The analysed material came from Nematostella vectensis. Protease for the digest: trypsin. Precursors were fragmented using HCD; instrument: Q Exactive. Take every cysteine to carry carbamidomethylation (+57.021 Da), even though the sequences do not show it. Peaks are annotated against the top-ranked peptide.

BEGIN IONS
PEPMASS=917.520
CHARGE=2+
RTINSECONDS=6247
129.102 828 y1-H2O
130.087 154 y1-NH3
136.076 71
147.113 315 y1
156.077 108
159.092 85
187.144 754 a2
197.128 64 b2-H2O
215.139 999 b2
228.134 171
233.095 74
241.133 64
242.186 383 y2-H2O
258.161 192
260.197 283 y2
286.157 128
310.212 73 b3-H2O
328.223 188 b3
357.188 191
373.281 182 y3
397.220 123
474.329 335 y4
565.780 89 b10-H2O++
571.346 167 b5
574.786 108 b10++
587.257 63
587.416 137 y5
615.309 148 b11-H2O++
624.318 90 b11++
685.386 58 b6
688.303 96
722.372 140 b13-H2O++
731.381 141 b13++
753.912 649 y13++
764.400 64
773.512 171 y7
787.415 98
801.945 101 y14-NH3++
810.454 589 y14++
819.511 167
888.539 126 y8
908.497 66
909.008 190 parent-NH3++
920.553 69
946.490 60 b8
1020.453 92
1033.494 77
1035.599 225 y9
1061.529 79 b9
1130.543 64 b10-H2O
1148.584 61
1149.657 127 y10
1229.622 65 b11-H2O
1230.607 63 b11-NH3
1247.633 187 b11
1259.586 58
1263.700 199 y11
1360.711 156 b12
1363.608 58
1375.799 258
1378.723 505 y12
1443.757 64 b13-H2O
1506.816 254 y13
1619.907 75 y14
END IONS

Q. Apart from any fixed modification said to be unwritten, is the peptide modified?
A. None to report.

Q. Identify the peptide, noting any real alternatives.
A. TIIKDNNFDSVITLIK
Confidence in the match: confident

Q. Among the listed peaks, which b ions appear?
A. b2, b3, b5, b6, b8, b9, b10, b11, b12 and b13.

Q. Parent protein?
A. type I protein arginine methyltransferase (NEMVEDRAFT_v1g179399, A7RLI7), residues 137 to 152.